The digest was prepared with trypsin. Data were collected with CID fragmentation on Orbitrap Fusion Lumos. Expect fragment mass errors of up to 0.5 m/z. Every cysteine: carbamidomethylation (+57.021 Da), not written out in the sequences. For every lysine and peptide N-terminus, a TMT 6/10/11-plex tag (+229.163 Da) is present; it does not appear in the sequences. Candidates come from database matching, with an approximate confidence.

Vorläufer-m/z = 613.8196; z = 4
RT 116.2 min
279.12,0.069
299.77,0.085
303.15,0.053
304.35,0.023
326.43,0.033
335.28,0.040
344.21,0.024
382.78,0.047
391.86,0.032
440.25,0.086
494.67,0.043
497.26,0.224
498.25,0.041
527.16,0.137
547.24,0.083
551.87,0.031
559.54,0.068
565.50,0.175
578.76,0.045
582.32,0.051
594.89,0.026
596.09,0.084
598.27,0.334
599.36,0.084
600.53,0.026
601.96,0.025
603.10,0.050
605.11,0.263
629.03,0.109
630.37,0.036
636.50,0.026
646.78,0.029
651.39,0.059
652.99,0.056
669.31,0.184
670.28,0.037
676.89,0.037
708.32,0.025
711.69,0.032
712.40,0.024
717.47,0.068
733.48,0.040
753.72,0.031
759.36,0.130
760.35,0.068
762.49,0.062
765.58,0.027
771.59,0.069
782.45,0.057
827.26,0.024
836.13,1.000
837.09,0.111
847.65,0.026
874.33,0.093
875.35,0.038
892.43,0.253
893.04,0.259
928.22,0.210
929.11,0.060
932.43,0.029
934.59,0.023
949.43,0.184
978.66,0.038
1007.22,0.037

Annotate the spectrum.
303.15: y2 +QR
440.25: y3 +H
497.26: y4 +G
598.27: y5 +T
299.77: y5^2
669.31: y6 +A
782.45: y7 +L
676.89: y12^2
733.48: y13^2 +L
527.16: y14^3 +L
565.50: y15^3 +D
547.24: b3 +EST
759.36: b5 +PD
874.33: b6 +D
629.03: b9^2 +LLR
836.13: b13^2
892.43: b14^2 +L
928.22: b15^2 +A
978.66: b16^2 +T
498.25: y4 M+1
599.36: y5 M+1
670.28: y6 M+1
760.35: b5 M+1
875.35: b6 M+1

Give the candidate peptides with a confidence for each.
ESTPDDLLRPSTELATGHQR
Reliability: 0.99